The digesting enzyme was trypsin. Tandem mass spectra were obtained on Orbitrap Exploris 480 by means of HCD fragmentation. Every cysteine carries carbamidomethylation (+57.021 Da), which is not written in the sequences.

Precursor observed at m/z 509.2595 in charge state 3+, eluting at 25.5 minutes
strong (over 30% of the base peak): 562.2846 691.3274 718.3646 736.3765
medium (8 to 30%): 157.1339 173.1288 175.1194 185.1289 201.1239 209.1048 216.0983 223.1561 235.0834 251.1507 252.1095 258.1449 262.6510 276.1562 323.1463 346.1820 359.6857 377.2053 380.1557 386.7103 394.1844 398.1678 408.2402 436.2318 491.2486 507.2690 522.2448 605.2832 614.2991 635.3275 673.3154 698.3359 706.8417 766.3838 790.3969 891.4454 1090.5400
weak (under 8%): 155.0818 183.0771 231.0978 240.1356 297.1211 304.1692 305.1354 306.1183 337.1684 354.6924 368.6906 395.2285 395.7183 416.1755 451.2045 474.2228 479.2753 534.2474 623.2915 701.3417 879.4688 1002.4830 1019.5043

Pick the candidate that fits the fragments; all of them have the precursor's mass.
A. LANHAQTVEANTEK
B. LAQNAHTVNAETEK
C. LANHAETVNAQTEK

A, i.e. LANHAQTVEANTEK.

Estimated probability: 99%
Annotated peaks: 157.1339: a2, 173.1288: int. TV-CO, 185.1289: b2, 201.1239: int. TV, 209.1048: int. HA, 216.0983: int. NT, 231.0978: int. TE, 252.1095: int. NH, 258.1449: y2-H2O, 276.1562: y2, 323.1463: int. ANH, 359.6857: b7-H2O++, 368.6906: b7++, 377.2053: y3, 394.1844: int. ANHA, 416.1755: int. EANT, 436.2318: b4, 451.2045: int. NHAQ, 474.2228: y4-NH3, 479.2753: a5, 491.2486: y4, 507.2690: b5, 562.2846: y5, 614.2991: y11++, 635.3275: b6, 673.3154: y6-H2O, 691.3274: y6, 698.3359: y13-NH3++, 706.8417: y13++, 718.3646: b7-H2O, 736.3765: b7, 790.3969: y7, 891.4454: y8, 1002.4830: y9-NH3, 1019.5043: y9, 1090.5400: y10